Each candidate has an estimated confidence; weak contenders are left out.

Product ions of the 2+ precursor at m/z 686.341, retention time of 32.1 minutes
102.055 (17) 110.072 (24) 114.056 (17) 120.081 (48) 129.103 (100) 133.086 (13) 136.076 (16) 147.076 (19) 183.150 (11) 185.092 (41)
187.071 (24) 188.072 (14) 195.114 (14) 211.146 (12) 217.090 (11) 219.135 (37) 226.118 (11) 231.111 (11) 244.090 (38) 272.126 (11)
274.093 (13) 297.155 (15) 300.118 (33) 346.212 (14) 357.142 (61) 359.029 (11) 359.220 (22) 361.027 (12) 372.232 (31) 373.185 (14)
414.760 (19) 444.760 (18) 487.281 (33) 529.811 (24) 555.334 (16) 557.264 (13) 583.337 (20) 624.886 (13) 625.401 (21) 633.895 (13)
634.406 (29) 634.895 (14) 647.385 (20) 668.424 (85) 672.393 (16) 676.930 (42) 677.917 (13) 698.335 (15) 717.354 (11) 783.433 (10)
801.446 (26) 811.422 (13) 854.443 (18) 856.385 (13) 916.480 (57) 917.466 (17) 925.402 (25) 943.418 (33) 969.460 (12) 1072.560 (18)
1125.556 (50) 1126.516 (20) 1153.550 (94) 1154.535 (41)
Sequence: (+42.01)-AADGVDERSPLLS - 0.99
Elemental formula: C57H94N16O23; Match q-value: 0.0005; Species: Homo sapiens; Observed mass: 1370.667 Da; Order taken from the database: P10-L11, L12-S13
Annotated peaks:
219.14: y2
672.39: y6
801.45: y7
916.48: y8
1072.56: y10
114.06: b1
185.09: b2
300.12: b3
357.14: b4
856.39: b8
943.42: b9
1153.55: b11
783.43: y7-H2O
925.40: b9-H2O
272.13: a3
1125.56: a11
373.19: int. ERS
102.06: imm(E)

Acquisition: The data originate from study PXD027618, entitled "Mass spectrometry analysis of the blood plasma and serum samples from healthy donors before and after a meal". Sampled organism(s): Homo sapiens. Peptides analyzed as is, no protease digest. Acquisition instrument: Q Exactive HF.